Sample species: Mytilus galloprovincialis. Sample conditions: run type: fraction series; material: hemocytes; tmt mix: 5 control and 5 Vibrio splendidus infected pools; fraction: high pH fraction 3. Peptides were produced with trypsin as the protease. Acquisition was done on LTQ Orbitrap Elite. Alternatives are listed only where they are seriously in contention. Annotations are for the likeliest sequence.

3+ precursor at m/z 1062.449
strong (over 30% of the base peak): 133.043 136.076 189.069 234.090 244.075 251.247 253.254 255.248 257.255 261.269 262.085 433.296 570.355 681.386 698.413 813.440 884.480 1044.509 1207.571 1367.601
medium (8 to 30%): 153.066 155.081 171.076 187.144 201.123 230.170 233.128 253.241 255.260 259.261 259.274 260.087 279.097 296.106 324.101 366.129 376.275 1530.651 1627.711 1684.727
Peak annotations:
* 376.28 = y(1)
* 433.30 = y(2)
* 570.36 = y(3)
* 698.41 = y(4)
* 813.44 = y(5)
* 884.48 = y(6)
* 1044.51 = y(7)
* 1207.57 = y(8)
* 1367.60 = y(9)
* 1530.65 = y(10)
* 1627.71 = y(11)
* 1684.73 = y(12)
* 262.09 = b(2)
* 681.39 = y(4)-17
* 244.08 = b(2)-18
* 133.04 = a(1)
* 234.09 = a(2)
* 155.08 = int(GP)
* 201.12 = int(SI)
* 260.09 = int(DGS)
* 279.10 = int(YD)
* 296.11 = int(YC[Carbamidomethyl]-28)
* 324.10 = int(YC[Carbamidomethyl])
* 366.13 = int(SYD)
* 136.08 = Y immonium
* 230.17 = intact tag
Ranking: {"C[Carbamidomethyl]TIDGSYDSIQC[Carbamidomethyl]TGPYC[Carbamidomethyl]YC[Carbamidomethyl]ADQHGK[TMT6plex]": "secure, 99%"}
Modifications: carbamidomethylation on C1, carbamidomethylation on C12, carbamidomethylation on C17, carbamidomethylation on C19 and a TMT 6/10/11-plex tag on K25
Molecular formula: C129[13C]4H198N35[15N]O47S4
Calculated monoisotopic mass: 3184.3197 Da
Matched intensity: 68%
Cleavages seen: 13 of 24
Protein match: Thyroglobulin type-1 domain-containing protein (MGAL_10B089008, A0A8B6C4T2)
Taxon: Mytilus galloprovincialis
Neutral mass: 3184.325 Da
Residues the ladder does not order: C1-T2, I3-T13